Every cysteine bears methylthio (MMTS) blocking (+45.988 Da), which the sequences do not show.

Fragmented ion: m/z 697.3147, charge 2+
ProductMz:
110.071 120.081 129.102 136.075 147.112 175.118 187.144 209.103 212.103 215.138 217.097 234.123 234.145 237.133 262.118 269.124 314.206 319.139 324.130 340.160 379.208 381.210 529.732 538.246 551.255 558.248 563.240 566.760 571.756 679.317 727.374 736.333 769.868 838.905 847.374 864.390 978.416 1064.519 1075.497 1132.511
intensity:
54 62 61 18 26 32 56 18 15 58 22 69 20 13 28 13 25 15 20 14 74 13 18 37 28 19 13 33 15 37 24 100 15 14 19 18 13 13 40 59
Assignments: 736.333 is y8+; 379.208 is y3+; 234.123 is a2+; 120.081 is immonium F; 1132.511 is y12+; 1075.497 is y11+; 679.317 is y7+; 538.246 is y11++; 566.760 is y12++; 175.118 is y1+; 262.118 is b2+; 551.255 is y5+; 847.374 is y9-NH3+; 558.248 is y12-NH3++; 529.732 is y11-NH3++; 864.390 is y9+; 319.139 is b3+; 212.103 is internal PN; 340.160 is y7++; 269.124 is internal GPN
Call: NFGPNQGGAGN[Deamidated]GFR (0.98)
PTMs: deamidation on N11 | Chemical formula: C59H84N20O20 | Calculated monoisotopic mass: 1392.6171 Da | Precursor error: -1.6 ppm | Cleavages seen: 8 of 13 | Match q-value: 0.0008 | Species: Diaphorina citri | Precursor neutral mass: 1392.615 Da

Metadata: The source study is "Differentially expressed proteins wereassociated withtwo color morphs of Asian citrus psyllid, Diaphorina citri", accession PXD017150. The sample was taken from Diaphorina citri. Whole psyllids cryoground, TCA/acetone precipitation, urea/TEAB resuspension, DTT reduction, MMTS alkylation, trypsin digestion, MCX SPE cleanup; LC-MS/MS on a Q Exactive. enzyme=trypsin. Measurements were performed with Q Exactive as the instrument.